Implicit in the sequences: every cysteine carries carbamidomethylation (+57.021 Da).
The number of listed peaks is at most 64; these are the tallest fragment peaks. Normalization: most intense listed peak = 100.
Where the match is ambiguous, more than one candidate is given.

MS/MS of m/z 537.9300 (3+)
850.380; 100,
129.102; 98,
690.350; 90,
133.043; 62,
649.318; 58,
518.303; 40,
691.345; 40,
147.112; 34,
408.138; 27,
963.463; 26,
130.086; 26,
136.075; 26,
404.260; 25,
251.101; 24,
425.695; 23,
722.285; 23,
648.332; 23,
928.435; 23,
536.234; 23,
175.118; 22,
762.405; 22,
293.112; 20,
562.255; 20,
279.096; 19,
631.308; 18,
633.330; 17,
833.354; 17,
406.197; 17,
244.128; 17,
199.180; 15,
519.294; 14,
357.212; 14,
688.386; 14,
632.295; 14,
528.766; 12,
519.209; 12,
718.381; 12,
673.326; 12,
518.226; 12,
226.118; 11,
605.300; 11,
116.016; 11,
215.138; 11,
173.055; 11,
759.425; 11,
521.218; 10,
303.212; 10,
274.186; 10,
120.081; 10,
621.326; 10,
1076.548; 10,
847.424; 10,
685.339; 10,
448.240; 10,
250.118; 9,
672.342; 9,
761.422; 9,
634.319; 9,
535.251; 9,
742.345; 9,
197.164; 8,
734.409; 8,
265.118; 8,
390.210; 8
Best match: KN[Deamidated]YELLCGDNTRK
Est. probability: 98%
PTMs: deamidation on N2
Calculated monoisotopic mass: 1610.7723 Da
Mass error: -2.5 ppm
Bond coverage: 11 of 12
Taxon: Bos taurus
Precursor neutral mass: 1610.768 Da
Annotated peaks: 147.112 = y1; 303.212 = y2; 404.260 = y3; 518.303 = y4; 633.330 = y5; 690.350 = y6; 850.380 = y7; 425.695 = y7++; 963.463 = y8; 1076.548 = y9; 742.345 = y12++; 244.128 = b2; 536.234 = b4; 649.318 = b5; 762.405 = b6; 129.102 = y1-H2O; 130.086 = y1-NH3; 672.342 = y6-H2O; 673.326 = y6-NH3; 833.354 = y7-NH3; 226.118 = b2-H2O; 518.226 = b4-H2O; 519.209 = b4-NH3; 631.308 = b5-H2O; 632.295 = b5-NH3; 621.326 = a5; 734.409 = a6; 173.055 = internal GD; 251.101 = internal N[Deamidated]Y-CO; 265.118 = internal YE-CO; 279.096 = internal N[Deamidated]Y; 293.112 = internal YE; 406.197 = internal YEL; 408.138 = internal N[Deamidated]YE; 133.043 = imm(C(cam)); 136.075 = imm(Y)

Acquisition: The study covers Aedes aegypti and Dengue virus. The protein sample was treated with trypsin for digestion.